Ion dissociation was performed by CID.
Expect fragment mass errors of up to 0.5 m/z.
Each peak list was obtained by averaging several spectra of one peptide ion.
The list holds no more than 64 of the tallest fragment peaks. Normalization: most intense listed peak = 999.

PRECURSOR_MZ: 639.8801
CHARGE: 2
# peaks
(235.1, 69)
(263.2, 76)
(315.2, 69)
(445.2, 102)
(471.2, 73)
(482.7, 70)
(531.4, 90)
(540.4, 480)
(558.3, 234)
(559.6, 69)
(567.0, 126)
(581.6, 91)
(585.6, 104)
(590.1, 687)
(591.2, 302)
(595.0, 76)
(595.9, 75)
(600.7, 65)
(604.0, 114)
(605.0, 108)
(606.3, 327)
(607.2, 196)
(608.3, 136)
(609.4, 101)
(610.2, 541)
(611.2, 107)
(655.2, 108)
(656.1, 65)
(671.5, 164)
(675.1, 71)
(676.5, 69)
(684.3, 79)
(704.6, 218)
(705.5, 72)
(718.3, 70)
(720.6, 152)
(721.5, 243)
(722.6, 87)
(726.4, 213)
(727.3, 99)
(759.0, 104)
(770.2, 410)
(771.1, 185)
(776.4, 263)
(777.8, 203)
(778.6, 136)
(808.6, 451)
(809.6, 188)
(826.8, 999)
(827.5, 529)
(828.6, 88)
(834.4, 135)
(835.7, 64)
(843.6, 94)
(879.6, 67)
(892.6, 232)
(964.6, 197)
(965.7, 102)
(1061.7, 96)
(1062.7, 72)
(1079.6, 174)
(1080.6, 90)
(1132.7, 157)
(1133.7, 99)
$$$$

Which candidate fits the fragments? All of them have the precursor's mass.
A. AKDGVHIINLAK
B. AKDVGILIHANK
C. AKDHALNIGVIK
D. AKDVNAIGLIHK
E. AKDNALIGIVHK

Chosen: A (AKDGVHIINLAK). The b and y ion matches total 18 for A, 10 for B, 9 for C, 8 for D and 9 for E.

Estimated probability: 99%
Annotated peaks: 445.2: y4, 558.3: y5, 671.5: y6, 808.6: y7, 964.6: y9, 1079.6: y10, 315.2: b3, 471.2: b5, 721.5: b7, 834.4: b8, 1061.7: b10, 1132.7: b11, 567.0: b11^2+, 531.4: b10^2+ or y10-18^2+, 540.4: y5-18 or y10^2+, 722.6: b7 isotope, 809.6: y7 isotope, 965.7: y9 isotope, 1080.6: y10 isotope, 1133.7: b11 isotope